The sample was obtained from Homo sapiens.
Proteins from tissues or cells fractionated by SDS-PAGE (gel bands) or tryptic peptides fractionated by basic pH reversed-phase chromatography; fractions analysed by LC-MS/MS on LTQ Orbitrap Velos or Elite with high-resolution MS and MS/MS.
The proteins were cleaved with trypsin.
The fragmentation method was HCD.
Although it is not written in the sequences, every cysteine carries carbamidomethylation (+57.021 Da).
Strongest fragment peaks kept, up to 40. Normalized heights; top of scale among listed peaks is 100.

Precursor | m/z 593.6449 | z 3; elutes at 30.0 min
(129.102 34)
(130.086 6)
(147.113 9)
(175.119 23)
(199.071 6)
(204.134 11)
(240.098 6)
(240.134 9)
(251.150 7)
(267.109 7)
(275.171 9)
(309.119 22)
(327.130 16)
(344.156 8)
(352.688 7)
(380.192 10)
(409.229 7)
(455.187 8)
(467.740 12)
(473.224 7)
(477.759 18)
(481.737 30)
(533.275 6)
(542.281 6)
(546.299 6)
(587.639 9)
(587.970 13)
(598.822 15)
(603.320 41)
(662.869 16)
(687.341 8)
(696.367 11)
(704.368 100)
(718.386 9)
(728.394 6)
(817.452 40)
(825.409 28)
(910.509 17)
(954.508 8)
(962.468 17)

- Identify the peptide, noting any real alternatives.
  - (-17.03)-QSQQKLEHLTGNKER: 99%

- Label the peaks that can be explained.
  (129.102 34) n/a
(130.086 6) n/a
(147.113 9) n/a
(175.119 23) y1
(199.071 6) b2
(204.134 11) n/a
(240.098 6) n/a
(240.134 9) n/a
(251.150 7) int HL
(267.109 7) int EH
(275.171 9) n/a
(309.119 22) b3-H2O
(327.130 16) b3
(344.156 8) int SQQ
(352.688 7) y6++
(380.192 10) int LEH
(409.229 7) y7++
(455.187 8) b4
(467.740 12) n/a
(473.224 7) b8-NH3++
(477.759 18) y8++
(481.737 30) b8++
(533.275 6) y9-H2O++
(542.281 6) y9++
(546.299 6) y4
(587.639 9) p-H2O+++
(587.970 13) p-NH3+++
(598.822 15) y10++
(603.320 41) y5
(662.869 16) y11++
(687.341 8) y6-NH3
(696.367 11) b6
(704.368 100) y6
(718.386 9) y12-NH3++
(728.394 6) n/a
(817.452 40) y7
(825.409 28) b7
(910.509 17) n/a
(954.508 8) y8
(962.468 17) b8

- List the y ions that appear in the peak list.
  y1, y4, y5, y6, y7, y8, y9, y10 and y11.

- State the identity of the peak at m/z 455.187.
  Ion: b4. m/z: 455.187. Corresponds to the first 4 residues (QSQQ), charge 1+.

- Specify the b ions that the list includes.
  b2, b3, b4, b6, b7 and b8.